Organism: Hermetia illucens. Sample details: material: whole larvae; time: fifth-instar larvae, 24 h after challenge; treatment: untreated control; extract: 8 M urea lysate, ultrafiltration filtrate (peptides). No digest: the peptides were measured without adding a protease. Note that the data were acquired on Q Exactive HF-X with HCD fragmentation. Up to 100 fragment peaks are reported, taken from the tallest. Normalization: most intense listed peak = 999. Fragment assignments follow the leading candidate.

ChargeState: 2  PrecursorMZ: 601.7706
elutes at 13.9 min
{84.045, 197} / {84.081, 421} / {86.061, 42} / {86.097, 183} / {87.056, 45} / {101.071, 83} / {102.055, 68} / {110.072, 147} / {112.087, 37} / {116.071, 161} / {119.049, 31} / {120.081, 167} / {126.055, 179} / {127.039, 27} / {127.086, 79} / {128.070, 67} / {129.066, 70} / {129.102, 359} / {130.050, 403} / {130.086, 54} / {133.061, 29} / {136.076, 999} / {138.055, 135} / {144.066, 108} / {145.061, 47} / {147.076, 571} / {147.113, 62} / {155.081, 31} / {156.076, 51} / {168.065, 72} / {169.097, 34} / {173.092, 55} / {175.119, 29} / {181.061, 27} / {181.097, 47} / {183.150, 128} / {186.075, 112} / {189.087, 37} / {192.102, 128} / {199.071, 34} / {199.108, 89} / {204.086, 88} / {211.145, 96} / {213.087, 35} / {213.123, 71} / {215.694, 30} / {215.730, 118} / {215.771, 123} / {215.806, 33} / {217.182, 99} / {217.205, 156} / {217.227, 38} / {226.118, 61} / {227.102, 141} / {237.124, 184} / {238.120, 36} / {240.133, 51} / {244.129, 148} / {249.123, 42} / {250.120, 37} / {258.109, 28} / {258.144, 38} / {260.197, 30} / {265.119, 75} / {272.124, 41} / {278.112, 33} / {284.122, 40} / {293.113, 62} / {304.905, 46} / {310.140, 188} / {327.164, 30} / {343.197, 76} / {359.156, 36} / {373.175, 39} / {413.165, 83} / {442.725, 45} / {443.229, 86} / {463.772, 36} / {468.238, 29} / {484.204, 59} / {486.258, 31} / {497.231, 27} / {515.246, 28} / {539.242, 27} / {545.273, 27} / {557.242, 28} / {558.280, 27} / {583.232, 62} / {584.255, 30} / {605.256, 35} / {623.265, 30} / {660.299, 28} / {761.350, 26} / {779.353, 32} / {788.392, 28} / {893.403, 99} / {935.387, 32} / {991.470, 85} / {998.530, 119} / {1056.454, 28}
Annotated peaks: {"84.05": "Q-NH3 immonium", "84.08": "K-NH3 immonium", "87.06": "N immonium", "101.07": "Q immonium", "129.07": "y1-H2O", "130.05": "y1-NH3", "136.08": "Y immonium", "147.08": "y1", "237.12": "a2", "265.12": "b2", "272.12": "int(DGV)", "293.11": "y2-NH3", "310.14": "y2", "359.16": "int(DKD)", "605.26": "b5-H2O", "623.27": "b5", "761.35": "b7-H2O", "779.35": "b7", "893.40": "b8", "1056.45": "b9"}
Likeliest peptide: YTDKDGVNYQ
How sure: 0.95
Runners-up: none in contention
Monoisotopic mass: 1201.5251 Da; Intensity explained: 40%; Bond coverage: 5 of 9; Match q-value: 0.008; From protein: Uncharacterized protein (HERILL_LOCUS6160, A0A7R8UMF6); Position in protein: 76-85; Measured neutral mass: 1201.527 Da